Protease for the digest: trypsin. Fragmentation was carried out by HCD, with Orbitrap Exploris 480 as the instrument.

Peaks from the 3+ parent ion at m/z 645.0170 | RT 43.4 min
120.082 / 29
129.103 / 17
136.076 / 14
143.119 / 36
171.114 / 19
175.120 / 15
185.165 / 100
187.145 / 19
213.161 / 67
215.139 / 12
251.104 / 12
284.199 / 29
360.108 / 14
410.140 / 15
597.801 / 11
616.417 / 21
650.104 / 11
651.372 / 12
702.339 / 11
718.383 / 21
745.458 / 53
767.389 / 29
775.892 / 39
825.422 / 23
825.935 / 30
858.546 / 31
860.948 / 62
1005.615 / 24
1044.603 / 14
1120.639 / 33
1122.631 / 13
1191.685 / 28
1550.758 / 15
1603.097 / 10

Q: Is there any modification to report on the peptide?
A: No, none to report.

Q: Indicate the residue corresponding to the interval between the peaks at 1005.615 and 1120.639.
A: The distance between the peaks is 115.024, which fits the residue mass of aspartate (D), 115.027.

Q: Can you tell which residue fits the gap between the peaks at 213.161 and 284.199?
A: For a gap of 71.038, the match is alanine (A), with residue mass 71.037.

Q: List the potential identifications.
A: VLAVDDEADFIETLVKR
Estimated confidence: high

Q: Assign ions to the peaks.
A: F immonium at 120.082; AV-CO internal at 143.119; AV internal at 171.114; y1 at 175.120; a2 at 185.165; TL-CO internal at 187.145; b2 at 213.161; TL internal at 215.139; b3 at 284.199; DDE internal at 360.108; y5 at 616.417; y12^2+ at 718.383; y6 at 745.458; y13-NH3^2+ at 767.389; y13^2+ at 775.892; y14^2+ at 825.422; y7 at 858.546; y15^2+ at 860.948; y8 at 1005.615; y9 at 1120.639; y10 at 1191.685; y13 at 1550.758